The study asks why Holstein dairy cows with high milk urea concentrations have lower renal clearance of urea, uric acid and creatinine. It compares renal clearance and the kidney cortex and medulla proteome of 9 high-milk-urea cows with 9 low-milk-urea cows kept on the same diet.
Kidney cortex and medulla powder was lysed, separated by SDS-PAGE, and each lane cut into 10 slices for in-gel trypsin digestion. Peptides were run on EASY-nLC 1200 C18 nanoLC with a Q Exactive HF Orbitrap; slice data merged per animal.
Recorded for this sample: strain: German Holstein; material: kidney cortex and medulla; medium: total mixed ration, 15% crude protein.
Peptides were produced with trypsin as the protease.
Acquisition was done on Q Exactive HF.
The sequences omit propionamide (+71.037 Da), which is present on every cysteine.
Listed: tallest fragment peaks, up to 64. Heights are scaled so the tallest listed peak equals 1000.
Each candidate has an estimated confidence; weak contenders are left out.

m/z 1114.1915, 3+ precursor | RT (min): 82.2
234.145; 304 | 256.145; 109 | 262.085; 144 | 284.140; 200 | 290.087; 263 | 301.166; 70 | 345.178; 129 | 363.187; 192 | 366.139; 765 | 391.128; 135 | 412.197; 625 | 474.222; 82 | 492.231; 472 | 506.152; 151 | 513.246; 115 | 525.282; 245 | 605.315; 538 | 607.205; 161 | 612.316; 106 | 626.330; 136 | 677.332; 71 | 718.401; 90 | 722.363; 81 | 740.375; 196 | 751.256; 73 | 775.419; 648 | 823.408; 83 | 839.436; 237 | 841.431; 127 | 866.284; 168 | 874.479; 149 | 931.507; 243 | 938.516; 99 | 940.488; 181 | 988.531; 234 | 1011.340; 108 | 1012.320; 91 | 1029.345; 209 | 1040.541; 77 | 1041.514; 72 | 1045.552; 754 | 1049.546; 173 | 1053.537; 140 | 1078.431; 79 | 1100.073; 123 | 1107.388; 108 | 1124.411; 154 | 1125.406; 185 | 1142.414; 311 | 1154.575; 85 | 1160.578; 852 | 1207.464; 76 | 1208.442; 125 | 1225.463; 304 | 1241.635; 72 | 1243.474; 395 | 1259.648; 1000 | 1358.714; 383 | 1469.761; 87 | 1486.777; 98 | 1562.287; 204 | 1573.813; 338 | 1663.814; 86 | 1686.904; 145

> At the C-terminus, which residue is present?
Lysine, symbol K.

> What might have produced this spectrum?
* M[+15.9949]NEDTGSDYITPWQLSQVVDGGGVGIIEESK (99%)

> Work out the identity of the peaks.
| m/z | ion |
|---|---|
| 234.145 | y2 |
| 256.145 | PW-CO internal |
| 262.085 | b2 |
| 284.140 | PW internal |
| 345.178 | y3-H2O |
| 363.187 | y3 |
| 391.128 | b3 |
| 412.197 | PWQ internal |
| 474.222 | y4-H2O |
| 492.231 | y4 |
| 506.152 | b4 |
| 513.246 | TPWQ internal |
| 525.282 | PWQL internal |
| 605.315 | y5 |
| 607.205 | b5 |
| 612.316 | PWQLS internal |
| 718.401 | y6 |
| 740.375 | PWQLSQ internal |
| 751.256 | b7 |
| 775.419 | y7 |
| 866.284 | b8 |
| 874.479 | y8 |
| 931.507 | y9 |
| 988.531 | y10 |
| 1011.340 | b9-H2O |
| 1012.320 | b9-NH3 |
| 1029.345 | b9 |
| 1040.541 | y20-H2O^2+ |
| 1045.552 | y11 |
| 1049.546 | y20^2+ |
| 1078.431 | b10-CH4SO |
| 1100.073 | y21^2+ |
| 1124.411 | b10-H2O |
| 1125.406 | b10-NH3 |
| 1160.578 | y12 |
| 1225.463 | b11-H2O |
| 1241.635 | y13-H2O |
| 1243.474 | b11 |
| 1259.648 | y13 |
| 1358.714 | y14 |
| 1469.761 | y15-NH3 |
| 1486.777 | y15 |
| 1573.813 | y16 |
| 1686.904 | y17 |

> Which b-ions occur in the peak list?
b2, b3, b4, b5, b7, b8, b9 and b11.

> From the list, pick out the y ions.
y2, y3, y4, y5, y6, y7, y8, y9, y10, y11, y12, y13, y14, y15, y16, y17, y20 and y21.

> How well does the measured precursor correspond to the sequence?
+2.2 ppm, based on a calculated m/z of 1114.1890.